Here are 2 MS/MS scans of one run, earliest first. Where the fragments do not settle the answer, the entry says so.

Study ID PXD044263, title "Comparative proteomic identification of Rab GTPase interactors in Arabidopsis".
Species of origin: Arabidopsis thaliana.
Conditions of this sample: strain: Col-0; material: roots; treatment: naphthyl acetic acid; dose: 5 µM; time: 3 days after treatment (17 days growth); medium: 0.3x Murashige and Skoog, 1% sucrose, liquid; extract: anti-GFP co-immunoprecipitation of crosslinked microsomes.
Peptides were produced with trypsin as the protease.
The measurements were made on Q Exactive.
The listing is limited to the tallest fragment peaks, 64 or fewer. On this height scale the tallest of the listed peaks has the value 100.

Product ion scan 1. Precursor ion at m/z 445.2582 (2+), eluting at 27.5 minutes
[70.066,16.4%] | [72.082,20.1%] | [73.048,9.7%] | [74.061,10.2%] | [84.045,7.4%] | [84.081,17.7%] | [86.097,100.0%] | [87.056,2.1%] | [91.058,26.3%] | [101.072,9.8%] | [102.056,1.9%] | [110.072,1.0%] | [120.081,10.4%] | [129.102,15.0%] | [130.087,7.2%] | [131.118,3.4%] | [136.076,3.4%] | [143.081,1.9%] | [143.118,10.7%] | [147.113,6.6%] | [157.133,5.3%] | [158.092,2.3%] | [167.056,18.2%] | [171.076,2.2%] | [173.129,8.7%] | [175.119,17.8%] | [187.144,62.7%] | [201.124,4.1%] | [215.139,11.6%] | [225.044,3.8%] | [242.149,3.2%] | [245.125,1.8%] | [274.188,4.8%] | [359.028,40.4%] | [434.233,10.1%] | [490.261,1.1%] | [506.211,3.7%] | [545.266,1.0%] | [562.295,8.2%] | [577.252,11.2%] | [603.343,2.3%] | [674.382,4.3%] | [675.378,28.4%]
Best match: TILQATSR (leaning)
Annotation: 74.061 a1+, 84.045 immonium Q-NH3, 86.097 immonium L/I, 101.072 immonium Q, 158.092 y1-NH3+, 175.119 y1+, 187.144 a2+, 215.139 b2+, 242.149 internal LQ, 245.125 y2-NH3+, 434.233 y4+, 545.266 y5-NH3+, 562.295 y5+, 675.378 y6+

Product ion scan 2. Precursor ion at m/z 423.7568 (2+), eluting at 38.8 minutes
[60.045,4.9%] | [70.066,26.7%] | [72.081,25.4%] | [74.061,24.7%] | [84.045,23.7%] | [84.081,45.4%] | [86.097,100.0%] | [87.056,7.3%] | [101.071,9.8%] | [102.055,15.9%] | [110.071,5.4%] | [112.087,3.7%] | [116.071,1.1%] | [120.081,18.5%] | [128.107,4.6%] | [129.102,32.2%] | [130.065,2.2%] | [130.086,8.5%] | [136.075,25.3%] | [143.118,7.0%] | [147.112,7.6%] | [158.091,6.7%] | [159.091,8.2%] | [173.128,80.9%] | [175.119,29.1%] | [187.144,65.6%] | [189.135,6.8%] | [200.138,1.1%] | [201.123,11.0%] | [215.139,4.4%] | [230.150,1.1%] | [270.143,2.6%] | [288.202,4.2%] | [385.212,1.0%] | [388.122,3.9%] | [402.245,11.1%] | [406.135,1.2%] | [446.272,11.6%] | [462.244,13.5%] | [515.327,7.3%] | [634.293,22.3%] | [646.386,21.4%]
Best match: LSLSASLR (tentative)
Annotation: 60.045 immonium S, 86.097 immonium L/I, 112.087 immonium R-NH3, 158.091 y1-NH3+, 173.128 a2+, 175.119 y1+, 201.123 b2+, 288.202 y2+, 446.272 y4+, 646.386 y6+